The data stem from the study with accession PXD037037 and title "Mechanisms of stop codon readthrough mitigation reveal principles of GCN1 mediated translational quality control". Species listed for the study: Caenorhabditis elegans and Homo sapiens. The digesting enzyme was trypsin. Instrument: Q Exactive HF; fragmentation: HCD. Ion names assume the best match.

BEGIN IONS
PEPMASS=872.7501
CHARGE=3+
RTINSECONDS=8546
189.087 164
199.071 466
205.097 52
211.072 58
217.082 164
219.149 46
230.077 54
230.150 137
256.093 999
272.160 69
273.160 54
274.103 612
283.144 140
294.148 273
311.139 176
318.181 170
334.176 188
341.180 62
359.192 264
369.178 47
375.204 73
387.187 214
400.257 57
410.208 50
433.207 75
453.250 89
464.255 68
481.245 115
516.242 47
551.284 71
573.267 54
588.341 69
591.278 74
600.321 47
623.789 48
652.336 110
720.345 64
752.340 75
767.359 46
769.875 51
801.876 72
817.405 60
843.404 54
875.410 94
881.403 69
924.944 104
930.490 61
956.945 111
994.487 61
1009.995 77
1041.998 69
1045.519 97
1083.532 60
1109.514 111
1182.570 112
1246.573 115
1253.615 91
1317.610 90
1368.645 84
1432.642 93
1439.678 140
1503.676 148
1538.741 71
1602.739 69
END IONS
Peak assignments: b3-H2O = 256.093, b3 = 274.103, b2-H2O = 199.071, y2 = 294.148, a4 = 359.192, b4 = 387.187, int GIY = 334.176, int YF = 311.139, int GLF = 318.181, a2 = 189.087, b2 = 217.082, y14 = 1503.676, y14-CH4SO = 1439.678, int YF-CO = 283.144, y2-CH4SO = 230.150, y11 = 1246.573, int FGIY = 481.245, y11-CH4SO = 1182.570, y17++ = 956.945, y10 = 1109.514, y6 = 652.336, y17-CH4SO++ = 924.944, y10-CH4SO = 1045.519, y16++ = 875.410, y13 = 1432.642, y12-CH4SO = 1253.615, y12 = 1317.610, y13-CH4SO = 1368.645, y19-CH4SO++ = 1009.995, y14++ = 752.340, int FVAD = 433.207, b6 = 591.278, int GLFG = 375.204, y15++ = 801.876, y15-CH4SO = 1538.741, y5 = 551.284, int TGL = 272.160, y8 = 881.403, y15 = 1602.739, y19++ = 1041.998, y4 = 464.255, y14-CH4SO++ = 720.345, y9 = 994.487, y9-CH4SO = 930.490, y8-CH4SO = 817.405, y4-CH4SO = 400.257, b6-H2O = 573.267, y16-CH4SO++ = 843.404, int ND = 230.077, int FG = 205.097, y15-CH4SO++ = 769.875, int YFV = 410.208, y11++ = 623.789, b5-H2O = 516.242, b4-H2O = 369.178, y7 = 767.359
Potential peptides: {"DTGLFGIYFVADAHDLNDTSGIM(+15.99)K": "99%"}
Mods: oxidation on M23
Molecular formula: C116H174N28O39S
Precursor mass error: +2.7 ppm
Share of listed intensity explained: 94%
Bond coverage: 20 of 23
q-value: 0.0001
Source protein: Cytochrome b-c1 complex subunit 1, mitochondrial (ucr-1, P98080)
Location: 338-361
Species: Caenorhabditis elegans
Neutral mass: 2615.228 Da